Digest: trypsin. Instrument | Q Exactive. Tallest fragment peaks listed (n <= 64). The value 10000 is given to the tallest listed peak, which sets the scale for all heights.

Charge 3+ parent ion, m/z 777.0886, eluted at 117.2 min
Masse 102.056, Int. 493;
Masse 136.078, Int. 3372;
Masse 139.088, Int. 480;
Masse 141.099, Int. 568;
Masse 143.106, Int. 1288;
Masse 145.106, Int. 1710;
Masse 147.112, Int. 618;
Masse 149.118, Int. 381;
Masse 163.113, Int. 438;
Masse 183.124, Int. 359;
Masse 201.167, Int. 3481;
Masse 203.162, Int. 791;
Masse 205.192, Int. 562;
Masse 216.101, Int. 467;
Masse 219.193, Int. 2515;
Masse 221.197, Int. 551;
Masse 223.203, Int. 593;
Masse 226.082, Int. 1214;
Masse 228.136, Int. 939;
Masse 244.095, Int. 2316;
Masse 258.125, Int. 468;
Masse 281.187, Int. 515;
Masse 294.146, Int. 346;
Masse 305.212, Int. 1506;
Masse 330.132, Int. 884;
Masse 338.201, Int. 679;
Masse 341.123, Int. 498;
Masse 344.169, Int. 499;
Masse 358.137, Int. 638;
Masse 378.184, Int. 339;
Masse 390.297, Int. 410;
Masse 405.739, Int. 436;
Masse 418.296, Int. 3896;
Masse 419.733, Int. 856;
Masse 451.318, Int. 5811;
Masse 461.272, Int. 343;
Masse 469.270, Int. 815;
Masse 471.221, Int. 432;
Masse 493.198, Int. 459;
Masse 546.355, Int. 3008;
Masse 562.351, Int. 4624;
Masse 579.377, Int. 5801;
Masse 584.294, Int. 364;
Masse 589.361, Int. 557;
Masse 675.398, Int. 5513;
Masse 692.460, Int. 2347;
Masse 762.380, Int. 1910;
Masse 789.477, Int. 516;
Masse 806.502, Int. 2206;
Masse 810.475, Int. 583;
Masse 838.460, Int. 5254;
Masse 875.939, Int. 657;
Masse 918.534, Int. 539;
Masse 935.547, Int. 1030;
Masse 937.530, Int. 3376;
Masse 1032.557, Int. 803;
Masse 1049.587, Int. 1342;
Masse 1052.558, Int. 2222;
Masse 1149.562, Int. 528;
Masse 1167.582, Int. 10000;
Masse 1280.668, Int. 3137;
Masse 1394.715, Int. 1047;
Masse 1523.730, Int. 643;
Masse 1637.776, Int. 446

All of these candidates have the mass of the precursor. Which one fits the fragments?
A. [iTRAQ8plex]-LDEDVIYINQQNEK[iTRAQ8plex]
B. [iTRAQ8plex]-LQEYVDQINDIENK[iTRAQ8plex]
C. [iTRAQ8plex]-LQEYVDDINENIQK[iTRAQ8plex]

(C)

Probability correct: 0.99
Marked peaks: [(102.056, "imm(E)"), (226.082, "NE-H2O internal"), (228.136, "IN internal"), (244.095, "NE internal"), (305.212, "cleaved tag"), (330.132, "VDD internal"), (358.137, "NEN internal"), (390.297, "a1"), (418.296, "b1"), (451.318, "y1"), (471.221, "INEN internal"), (546.355, "b2"), (562.351, "y2-NH3"), (579.377, "y2"), (675.398, "b3"), (692.460, "y3"), (789.477, "y4-NH3"), (806.502, "y4"), (838.460, "b4"), (935.547, "y5"), (937.530, "b5"), (1032.557, "y6-NH3"), (1049.587, "y6"), (1052.558, "b6"), (1149.562, "b7-H2O"), (1167.582, "b7"), (1280.668, "b8"), (1394.715, "b9")]